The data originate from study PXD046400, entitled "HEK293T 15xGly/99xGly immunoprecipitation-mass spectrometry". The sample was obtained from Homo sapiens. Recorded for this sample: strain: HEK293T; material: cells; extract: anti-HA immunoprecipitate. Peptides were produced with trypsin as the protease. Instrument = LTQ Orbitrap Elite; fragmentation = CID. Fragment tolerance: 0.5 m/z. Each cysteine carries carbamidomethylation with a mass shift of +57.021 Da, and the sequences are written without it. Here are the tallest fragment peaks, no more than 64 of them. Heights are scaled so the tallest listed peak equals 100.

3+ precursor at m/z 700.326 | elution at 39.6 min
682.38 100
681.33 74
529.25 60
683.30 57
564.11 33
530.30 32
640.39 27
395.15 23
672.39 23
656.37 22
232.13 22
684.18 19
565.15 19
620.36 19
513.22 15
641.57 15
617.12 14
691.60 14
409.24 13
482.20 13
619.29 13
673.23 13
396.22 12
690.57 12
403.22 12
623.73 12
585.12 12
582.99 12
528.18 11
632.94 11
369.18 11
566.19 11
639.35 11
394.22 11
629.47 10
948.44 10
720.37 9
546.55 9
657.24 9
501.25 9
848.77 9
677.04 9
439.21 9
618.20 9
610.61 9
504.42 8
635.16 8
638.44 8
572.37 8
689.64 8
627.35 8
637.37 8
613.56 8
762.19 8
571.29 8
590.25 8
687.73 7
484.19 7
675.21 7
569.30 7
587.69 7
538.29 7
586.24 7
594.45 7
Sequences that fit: unidentified
Neutral mass: 2097.956 Da